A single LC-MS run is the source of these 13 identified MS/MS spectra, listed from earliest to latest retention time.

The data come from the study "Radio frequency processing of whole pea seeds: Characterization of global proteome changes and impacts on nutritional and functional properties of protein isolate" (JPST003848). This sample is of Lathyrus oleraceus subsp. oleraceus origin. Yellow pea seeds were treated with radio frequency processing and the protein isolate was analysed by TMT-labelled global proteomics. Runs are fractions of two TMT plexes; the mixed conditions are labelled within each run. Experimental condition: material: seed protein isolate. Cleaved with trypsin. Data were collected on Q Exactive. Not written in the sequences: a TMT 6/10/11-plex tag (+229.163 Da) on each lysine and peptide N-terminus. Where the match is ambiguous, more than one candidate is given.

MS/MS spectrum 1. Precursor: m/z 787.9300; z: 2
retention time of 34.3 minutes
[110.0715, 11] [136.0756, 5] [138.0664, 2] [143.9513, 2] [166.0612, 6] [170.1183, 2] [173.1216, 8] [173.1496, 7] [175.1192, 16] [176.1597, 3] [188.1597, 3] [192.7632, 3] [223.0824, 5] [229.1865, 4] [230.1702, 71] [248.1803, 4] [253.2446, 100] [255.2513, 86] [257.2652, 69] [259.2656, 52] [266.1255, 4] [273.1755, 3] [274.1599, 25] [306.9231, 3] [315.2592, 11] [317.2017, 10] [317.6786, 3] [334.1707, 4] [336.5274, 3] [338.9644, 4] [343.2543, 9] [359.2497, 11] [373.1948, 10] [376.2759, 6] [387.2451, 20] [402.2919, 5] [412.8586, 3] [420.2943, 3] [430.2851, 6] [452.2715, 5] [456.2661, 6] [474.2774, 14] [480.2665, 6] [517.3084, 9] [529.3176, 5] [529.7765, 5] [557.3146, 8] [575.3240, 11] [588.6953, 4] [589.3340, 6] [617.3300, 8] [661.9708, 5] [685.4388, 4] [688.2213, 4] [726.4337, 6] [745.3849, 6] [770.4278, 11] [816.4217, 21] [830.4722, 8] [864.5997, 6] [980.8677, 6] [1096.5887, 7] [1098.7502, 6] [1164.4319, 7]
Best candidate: SYHQALEASIAR
Chance of being right: 90%
Explained peaks: imm H 110.0715, imm Y 136.0756, y1 175.1192, intact tag 230.1702, b1 317.2017, a2 452.2715, b2 480.2665, y5 517.3084, b7++ 529.7765, a3 589.3340, b3 617.3300, b4 745.3849, b5 816.4217, y8 830.4722

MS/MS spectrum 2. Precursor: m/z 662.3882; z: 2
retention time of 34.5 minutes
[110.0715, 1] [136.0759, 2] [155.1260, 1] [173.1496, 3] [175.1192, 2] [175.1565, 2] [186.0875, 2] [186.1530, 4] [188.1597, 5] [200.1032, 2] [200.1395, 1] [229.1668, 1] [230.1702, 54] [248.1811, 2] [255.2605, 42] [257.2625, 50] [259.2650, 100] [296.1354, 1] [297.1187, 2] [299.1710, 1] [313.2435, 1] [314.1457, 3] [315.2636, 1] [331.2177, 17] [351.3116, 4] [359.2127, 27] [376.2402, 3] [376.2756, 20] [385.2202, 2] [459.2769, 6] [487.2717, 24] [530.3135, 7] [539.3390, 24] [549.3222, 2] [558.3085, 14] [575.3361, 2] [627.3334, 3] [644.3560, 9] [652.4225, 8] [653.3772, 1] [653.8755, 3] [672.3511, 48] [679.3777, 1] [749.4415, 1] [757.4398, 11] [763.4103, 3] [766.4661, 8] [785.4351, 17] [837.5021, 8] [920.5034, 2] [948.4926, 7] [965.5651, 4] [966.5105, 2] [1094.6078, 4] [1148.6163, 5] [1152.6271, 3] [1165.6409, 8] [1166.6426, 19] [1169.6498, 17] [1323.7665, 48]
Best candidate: EQANIYK
Chance of being right: 99%
Explained peaks: imm Y 136.0759, intact tag 230.1702, internal ANI 299.1710, internal QAN 314.1457, a1 331.2177, b1 359.2127, y1 376.2756, a2 459.2769, b2 487.2717, a3 530.3135, y2 539.3390, b3 558.3085, a4 644.3560, y3 652.4225, p-H2O++ 653.3772, p-NH3++ 653.8755, b4 672.3511, y4-NH3 749.4415, a5 757.4398, y4 766.4661, b5 785.4351, y5 837.5021, a6 920.5034, b6 948.4926, y6 965.5651, p 1323.7665

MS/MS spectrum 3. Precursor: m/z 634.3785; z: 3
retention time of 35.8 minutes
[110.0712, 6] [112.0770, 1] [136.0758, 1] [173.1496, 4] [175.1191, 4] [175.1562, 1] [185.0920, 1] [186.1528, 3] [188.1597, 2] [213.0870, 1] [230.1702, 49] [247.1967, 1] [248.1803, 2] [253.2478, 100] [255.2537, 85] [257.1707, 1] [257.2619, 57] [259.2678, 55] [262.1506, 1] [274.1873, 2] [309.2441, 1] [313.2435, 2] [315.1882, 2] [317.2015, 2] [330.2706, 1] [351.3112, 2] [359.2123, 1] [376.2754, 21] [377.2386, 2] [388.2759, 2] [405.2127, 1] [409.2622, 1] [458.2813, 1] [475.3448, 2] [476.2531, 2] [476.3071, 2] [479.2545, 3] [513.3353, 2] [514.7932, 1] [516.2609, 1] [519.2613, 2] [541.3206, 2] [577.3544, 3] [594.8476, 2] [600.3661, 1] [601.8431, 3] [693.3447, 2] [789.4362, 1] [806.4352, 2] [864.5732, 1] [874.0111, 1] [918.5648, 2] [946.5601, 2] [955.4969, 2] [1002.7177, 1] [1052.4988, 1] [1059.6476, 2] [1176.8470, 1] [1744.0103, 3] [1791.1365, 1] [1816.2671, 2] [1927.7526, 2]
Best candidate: KTEELELSHK
Chance of being right: 90%
Explained peaks: imm H 110.0712, intact tag 230.1702, y2++ 257.1707, y1 376.2754, b3++ 409.2622, y2 513.3353, b6++ 594.8476, y3 600.3661, a4 918.5648, b4 946.5601, b5 1059.6476

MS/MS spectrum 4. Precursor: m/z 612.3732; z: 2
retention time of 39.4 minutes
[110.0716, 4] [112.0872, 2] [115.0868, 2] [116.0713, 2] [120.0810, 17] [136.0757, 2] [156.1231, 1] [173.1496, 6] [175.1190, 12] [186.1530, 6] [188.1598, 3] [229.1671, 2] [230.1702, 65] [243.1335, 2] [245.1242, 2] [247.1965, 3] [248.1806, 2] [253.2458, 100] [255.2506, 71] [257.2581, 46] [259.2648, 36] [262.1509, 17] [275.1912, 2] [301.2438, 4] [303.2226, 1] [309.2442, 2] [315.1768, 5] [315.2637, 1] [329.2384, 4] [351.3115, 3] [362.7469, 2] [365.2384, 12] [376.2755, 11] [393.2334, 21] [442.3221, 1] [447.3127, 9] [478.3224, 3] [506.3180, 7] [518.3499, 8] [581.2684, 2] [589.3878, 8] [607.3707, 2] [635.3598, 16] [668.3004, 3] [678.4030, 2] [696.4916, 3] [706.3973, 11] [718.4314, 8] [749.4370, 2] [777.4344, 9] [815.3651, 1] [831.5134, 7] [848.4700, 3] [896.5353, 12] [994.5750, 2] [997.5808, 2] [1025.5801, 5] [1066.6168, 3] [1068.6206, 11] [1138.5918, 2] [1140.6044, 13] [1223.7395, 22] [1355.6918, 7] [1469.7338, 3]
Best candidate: YIEAAAK
Chance of being right: 99%
Explained peaks: imm Y 136.0757, intact tag 230.1702, a1 365.2384, y1 376.2755, b1 393.2334, y2 447.3127, a2 478.3224, b2 506.3180, y3 518.3499, y4 589.3878, a3 607.3707, b3 635.3598, a4 678.4030, b4 706.3973, y5 718.4314, a5 749.4370, b5 777.4344, y6 831.5134, b6 848.4700, p 1223.7395

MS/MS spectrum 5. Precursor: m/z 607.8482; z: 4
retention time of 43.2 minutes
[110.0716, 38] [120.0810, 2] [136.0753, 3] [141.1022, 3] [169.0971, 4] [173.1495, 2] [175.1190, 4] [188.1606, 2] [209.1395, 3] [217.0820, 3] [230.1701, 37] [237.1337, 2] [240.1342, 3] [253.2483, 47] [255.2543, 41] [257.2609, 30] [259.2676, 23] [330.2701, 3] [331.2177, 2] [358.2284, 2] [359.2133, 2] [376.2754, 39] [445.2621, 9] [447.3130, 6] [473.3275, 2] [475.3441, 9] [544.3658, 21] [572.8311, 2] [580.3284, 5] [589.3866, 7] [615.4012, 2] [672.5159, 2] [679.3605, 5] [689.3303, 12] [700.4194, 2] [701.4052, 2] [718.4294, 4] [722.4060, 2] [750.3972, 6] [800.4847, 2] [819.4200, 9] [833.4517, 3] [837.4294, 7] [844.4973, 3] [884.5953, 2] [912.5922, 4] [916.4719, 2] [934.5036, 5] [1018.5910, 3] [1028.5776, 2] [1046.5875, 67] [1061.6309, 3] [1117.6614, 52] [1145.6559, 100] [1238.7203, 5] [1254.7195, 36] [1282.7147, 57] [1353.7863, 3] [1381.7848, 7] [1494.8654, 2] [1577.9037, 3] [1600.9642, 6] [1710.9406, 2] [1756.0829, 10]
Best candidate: TNEDKVHVLTDENVK
Chance of being right: 99%
Explained peaks: imm H 110.0716, internal VH-CO 209.1395, internal TD 217.0820, intact tag 230.1701, internal VH 237.1337, b1 331.2177, y1 376.2754, b2 445.2621, y2 475.3441, y3 589.3866, b4 689.3303, y4-H2O 700.4194, y4-NH3 701.4052, y4 718.4294, y5 833.4517, y6 934.5036, a5 1018.5910, b5-H2O 1028.5776, b5 1046.5875, a6 1117.6614, b6 1145.6559, a7 1254.7195, b7 1282.7147, a8 1353.7863, b8 1381.7848, b9 1494.8654, b10-H2O 1577.9037, b11 1710.9406

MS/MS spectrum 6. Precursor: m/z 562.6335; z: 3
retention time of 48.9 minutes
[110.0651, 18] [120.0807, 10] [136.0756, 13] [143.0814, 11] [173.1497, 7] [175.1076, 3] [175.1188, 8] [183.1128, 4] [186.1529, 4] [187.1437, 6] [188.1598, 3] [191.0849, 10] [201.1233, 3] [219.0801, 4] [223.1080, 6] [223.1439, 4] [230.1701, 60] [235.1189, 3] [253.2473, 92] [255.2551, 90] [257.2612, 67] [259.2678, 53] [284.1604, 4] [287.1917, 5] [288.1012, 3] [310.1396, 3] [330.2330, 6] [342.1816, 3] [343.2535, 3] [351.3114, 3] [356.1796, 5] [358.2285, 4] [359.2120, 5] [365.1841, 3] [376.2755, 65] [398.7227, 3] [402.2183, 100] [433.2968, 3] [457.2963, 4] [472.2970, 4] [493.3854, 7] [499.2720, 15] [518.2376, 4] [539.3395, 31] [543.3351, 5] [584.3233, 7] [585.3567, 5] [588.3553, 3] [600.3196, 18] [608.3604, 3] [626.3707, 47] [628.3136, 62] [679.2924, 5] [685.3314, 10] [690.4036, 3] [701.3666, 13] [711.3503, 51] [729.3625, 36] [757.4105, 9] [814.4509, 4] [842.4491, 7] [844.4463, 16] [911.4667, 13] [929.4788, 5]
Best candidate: GDPETISMSYK
Chance of being right: 99%
Explained peaks: imm Y 136.0756, internal IS-H2O 183.1128, internal SM-CO 191.0849, internal IS 201.1233, internal SM 219.0801, intact tag 230.1701, b1 287.1917, y1 376.2755, b2 402.2183, b3 499.2720, y2 539.3395, a4 600.3196, y3-H2O 608.3604, y3 626.3707, b4 628.3136, a5 701.3666, b5-H2O 711.3503, b5 729.3625, y4 757.4105, a6 814.4509, b6 842.4491, y5 844.4463, b7-H2O 911.4667, b7 929.4788

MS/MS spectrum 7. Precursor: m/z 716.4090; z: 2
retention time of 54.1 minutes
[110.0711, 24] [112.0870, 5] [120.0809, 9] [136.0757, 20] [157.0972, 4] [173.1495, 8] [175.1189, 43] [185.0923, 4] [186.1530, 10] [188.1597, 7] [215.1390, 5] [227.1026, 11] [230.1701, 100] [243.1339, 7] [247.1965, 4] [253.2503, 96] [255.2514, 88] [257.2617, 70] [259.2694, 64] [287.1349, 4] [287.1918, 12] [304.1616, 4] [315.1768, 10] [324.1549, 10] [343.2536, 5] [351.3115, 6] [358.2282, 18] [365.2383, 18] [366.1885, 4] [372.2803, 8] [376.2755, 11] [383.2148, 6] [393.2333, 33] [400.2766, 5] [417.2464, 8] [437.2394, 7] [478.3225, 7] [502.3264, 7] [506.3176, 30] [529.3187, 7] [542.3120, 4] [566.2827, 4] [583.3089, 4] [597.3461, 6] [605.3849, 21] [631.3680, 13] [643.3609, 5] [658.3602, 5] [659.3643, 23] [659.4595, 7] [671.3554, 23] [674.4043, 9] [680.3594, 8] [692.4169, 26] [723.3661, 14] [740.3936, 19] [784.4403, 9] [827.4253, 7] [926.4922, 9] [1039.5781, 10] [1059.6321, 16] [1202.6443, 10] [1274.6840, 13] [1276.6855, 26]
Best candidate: YLVSPPEIER
Chance of being right: 99%
Explained peaks: imm R-NH3 112.0870, imm Y 136.0757, y1 175.1189, intact tag 230.1701, y2-NH3 287.1349, y2 304.1616, internal PPE 324.1549, a1 365.2383, b1 393.2333, y3 417.2464, internal PPEI 437.2394, a2 478.3225, b2 506.3176, internal PPEIE 566.2827, b3 605.3849, b4-H2O 674.4043, b4 692.4169, y6-NH3 723.3661, y6 740.3936, y7 827.4253, y8 926.4922, y9 1039.5781

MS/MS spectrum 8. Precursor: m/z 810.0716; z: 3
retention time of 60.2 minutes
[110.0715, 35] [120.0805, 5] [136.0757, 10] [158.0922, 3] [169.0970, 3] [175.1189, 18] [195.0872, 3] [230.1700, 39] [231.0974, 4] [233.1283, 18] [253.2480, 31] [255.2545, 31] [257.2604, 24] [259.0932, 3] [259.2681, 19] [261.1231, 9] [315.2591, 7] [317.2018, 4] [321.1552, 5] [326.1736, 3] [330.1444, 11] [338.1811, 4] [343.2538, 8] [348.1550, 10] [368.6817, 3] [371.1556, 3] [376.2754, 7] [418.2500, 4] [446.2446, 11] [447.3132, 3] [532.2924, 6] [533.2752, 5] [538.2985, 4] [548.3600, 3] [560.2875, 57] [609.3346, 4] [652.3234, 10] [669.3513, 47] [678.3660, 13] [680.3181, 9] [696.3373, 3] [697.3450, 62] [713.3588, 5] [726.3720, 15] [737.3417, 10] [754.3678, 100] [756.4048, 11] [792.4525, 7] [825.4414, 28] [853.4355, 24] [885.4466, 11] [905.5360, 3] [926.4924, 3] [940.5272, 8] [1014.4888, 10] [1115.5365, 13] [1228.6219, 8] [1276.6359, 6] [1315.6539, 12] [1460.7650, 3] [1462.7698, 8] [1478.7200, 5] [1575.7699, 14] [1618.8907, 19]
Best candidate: SENHGVPYSLTEEFATVYR
Chance of being right: 99%
Explained peaks: imm H 110.0715, imm F 120.0805, imm Y 136.0757, y1-NH3 158.0922, y1 175.1189, internal HG 195.0872, intact tag 230.1700, internal TE 231.0974, internal PY-CO 233.1283, internal EE 259.0932, internal PY 261.1231, b1 317.2018, y2-NH3 321.1552, internal PYS-H2O 330.1444, y2 338.1811, internal PYS 348.1550, b5-H2O++ 368.6817, a2 418.2500, b2 446.2446, a3 532.2924, y4 538.2985, b3 560.2875, y5 609.3346, a4 669.3513, b4-NH3 680.3181, b4 697.3450, a5 726.3720, b5-NH3 737.3417, b5 754.3678, y6 756.4048, a6 825.4414, b6 853.4355, y7 885.4466, y8 1014.4888, y9 1115.5365, y10 1228.6219, y11 1315.6539, y12 1478.7200, y13 1575.7699

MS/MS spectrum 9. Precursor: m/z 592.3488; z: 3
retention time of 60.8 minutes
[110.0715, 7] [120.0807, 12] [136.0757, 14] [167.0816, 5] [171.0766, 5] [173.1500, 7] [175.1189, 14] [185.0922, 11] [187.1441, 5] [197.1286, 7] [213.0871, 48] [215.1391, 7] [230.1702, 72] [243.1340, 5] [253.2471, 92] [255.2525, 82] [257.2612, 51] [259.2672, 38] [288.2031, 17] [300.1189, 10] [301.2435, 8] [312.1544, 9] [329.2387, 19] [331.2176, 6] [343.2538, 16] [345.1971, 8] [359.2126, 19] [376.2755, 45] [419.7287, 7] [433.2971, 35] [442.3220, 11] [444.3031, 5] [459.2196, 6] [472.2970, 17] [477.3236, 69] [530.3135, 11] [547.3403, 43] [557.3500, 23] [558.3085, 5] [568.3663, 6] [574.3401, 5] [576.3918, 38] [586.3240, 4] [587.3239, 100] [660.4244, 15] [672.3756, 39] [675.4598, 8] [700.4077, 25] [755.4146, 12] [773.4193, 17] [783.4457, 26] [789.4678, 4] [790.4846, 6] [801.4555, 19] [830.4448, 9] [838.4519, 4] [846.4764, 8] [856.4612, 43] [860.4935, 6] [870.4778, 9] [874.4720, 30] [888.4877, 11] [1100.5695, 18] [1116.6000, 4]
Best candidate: ELDLTSPDVVTK
Chance of being right: 90%
Explained peaks: intact tag 230.1702, internal SPD 300.1189, internal PDV 312.1544, a1 331.2176, b1 359.2126, y1 376.2755, a2 444.3031, b2 472.2970, y2 477.3236, y3 576.3918, b3 587.3239, y4 675.4598, b4 700.4077, b5-H2O 783.4457, y5 790.4846, b5 801.4555, a6 860.4935, b6-H2O 870.4778, b6 888.4877, b8 1100.5695
Looks chimeric with: VLDDTTLEINGK, charge 3, m/z 592.68; its peaks: y2 433.2971, b2 442.3220, y3 547.3403, b3 557.3500, y4 660.4244, b4 672.3756, b5 773.4193, y5 789.4678, b6 874.4720, b8 1116.6000

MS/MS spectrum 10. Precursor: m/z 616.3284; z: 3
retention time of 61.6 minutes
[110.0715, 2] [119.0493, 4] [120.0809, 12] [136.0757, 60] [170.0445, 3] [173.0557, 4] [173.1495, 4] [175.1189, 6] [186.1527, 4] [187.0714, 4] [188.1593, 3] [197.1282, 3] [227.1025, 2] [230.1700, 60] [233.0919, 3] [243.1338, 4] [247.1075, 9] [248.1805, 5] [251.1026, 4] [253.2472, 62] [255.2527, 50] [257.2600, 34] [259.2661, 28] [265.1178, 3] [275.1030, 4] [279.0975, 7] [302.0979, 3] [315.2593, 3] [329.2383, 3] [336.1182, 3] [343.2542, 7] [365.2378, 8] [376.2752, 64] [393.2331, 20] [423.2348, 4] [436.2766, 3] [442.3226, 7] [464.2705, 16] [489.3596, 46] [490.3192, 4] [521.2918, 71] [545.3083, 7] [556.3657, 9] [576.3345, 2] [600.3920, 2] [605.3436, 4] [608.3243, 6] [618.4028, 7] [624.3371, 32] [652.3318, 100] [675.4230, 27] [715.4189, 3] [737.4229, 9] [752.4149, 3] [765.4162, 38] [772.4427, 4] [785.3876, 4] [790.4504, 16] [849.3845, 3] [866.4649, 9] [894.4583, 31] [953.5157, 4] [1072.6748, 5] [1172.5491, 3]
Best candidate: YAGMLEYDGELK
Chance of being right: 99%
Explained peaks: imm Y 136.0757, internal DG 173.0557, internal GE 187.0714, intact tag 230.1700, internal LE 243.1338, internal YD-CO 251.1026, internal YD 279.0975, internal DGE 302.0979, internal YDG 336.1182, a1 365.2378, y1 376.2752, b1 393.2331, a2 436.2766, b2 464.2705, y2 489.3596, b3 521.2918, y3-H2O 600.3920, y3 618.4028, a4 624.3371, b4 652.3318, y4 675.4230, a5 737.4229, b5 765.4162, y5-H2O 772.4427, y5 790.4504, a6 866.4649, b6 894.4583, y6 953.5157, b8 1172.5491

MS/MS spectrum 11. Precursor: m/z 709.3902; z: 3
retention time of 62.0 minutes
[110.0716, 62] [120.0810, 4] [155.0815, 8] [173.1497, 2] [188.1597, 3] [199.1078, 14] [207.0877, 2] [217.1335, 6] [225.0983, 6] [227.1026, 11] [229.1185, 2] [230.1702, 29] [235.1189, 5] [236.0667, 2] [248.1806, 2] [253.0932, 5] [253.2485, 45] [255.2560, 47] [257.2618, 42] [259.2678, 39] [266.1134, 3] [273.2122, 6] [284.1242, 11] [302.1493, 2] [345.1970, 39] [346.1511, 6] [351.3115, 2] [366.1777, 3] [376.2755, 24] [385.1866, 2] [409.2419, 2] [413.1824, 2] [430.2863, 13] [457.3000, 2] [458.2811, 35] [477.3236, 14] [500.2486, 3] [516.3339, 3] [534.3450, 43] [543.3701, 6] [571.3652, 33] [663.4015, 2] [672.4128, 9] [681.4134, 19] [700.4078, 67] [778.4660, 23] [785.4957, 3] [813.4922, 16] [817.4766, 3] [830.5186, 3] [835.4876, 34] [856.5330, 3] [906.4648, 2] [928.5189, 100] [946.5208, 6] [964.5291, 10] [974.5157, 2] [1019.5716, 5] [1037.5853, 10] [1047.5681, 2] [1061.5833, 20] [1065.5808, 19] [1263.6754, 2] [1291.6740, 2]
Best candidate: DILEIDHPEGPFGTK
Chance of being right: 99%
Explained peaks: imm H 110.0716, imm F 120.0810, internal GP 155.0815, internal PE-CO 199.1078, internal DH-CO 225.0983, internal PE 227.1026, internal ID 229.1185, intact tag 230.1702, internal HP 235.1189, internal DH 253.0932, internal PEG-H2O 266.1134, internal PEG 284.1242, internal GPF 302.1493, b1 345.1970, internal IDH 366.1777, y1 376.2755, y6-H2O++ 409.2419, a2 430.2863, b2 458.2811, y2 477.3236, y3-H2O 516.3339, y3 534.3450, a3 543.3701, b3 571.3652, y4-H2O 663.4015, a4 672.4128, y4 681.4134, b4 700.4078, y5 778.4660, a5 785.4957, b5 813.4922, y6-H2O 817.4766, y6 835.4876, b6 928.5189, y7-H2O 946.5208, y7 964.5291, a7 1037.5853, b7-H2O 1047.5681, y8 1061.5833, b7 1065.5808, a9 1263.6754, b9 1291.6740

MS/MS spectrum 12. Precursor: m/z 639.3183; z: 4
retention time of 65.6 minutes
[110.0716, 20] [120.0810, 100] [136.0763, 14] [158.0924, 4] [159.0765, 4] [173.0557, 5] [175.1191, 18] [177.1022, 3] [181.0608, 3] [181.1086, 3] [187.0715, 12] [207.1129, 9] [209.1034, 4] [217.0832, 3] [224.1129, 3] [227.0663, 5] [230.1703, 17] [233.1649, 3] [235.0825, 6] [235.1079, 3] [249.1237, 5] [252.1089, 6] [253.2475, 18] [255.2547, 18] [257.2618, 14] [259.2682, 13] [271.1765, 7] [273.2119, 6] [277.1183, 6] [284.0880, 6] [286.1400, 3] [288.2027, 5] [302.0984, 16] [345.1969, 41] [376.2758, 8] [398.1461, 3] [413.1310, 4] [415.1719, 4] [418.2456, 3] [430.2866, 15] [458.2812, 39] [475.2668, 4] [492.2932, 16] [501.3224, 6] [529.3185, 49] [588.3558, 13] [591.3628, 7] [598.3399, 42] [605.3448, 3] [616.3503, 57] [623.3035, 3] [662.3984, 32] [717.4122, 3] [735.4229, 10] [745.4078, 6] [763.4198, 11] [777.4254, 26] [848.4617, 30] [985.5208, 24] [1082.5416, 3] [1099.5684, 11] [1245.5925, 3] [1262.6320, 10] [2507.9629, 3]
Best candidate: DIASFEDGEVYNHADAVGFIR
Chance of being right: 99%
Explained peaks: imm H 110.0716, imm F 120.0810, imm Y 136.0763, y1-NH3 158.0924, internal AS 159.0765, internal DG 173.0557, y1 175.1191, internal HA-CO 181.1086, internal GE 187.0715, internal SF-CO 207.1129, internal HA 209.1034, internal NH-CO 224.1129, intact tag 230.1703, internal SF 235.1079, internal FE-CO 249.1237, internal NH 252.1089, y2-NH3 271.1765, internal FE 277.1183, internal EDG-H2O 284.0880, internal GEV 286.1400, y2 288.2027, internal EDG 302.0984, b1 345.1969, internal YNH 415.1719, y3-NH3 418.2456, a2 430.2866, b2 458.2812, y4-NH3 475.2668, y4 492.2932, a3 501.3224, b3 529.3185, a4 588.3558, y5 591.3628, b4-H2O 598.3399, b4 616.3503, y11-NH3++ 623.3035, y6 662.3984, a5 735.4229, b5-H2O 745.4078, b5 763.4198, y7 777.4254, y8 848.4617, y9 985.5208, y10-NH3 1082.5416, y10 1099.5684, y11-NH3 1245.5925, y11 1262.6320

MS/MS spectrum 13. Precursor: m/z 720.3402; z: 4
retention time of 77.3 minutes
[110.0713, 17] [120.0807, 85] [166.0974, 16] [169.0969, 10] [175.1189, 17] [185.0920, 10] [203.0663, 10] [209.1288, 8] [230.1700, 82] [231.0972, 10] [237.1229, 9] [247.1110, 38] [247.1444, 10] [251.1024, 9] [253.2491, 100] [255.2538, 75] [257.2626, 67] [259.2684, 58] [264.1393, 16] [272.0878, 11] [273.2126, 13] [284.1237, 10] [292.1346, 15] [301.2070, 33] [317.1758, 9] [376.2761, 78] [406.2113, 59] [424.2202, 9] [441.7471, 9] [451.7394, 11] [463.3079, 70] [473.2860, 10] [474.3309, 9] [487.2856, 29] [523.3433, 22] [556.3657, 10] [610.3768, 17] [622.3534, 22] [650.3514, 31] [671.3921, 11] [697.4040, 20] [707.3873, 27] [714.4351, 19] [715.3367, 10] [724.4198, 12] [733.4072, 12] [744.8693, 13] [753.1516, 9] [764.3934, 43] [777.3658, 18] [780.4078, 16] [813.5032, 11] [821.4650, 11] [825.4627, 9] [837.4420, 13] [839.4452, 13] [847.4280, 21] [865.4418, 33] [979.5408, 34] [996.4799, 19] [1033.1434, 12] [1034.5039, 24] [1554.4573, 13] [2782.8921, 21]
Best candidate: AWYNTMVSDSDYTEFDNFSK
Chance of being right: 99%
Explained peaks: imm F 120.0807, intact tag 230.1700, a1 273.2126, b1 301.2070, y1 376.2761, y2 463.3079, b2 487.2856, y3 610.3768, a3 622.3534, b3 650.3514, y4-NH3 707.3873, y4 724.4198, b4 764.3934, a5 837.4420, y5 839.4452, b5-H2O 847.4280, b5 865.4418, b6 996.4799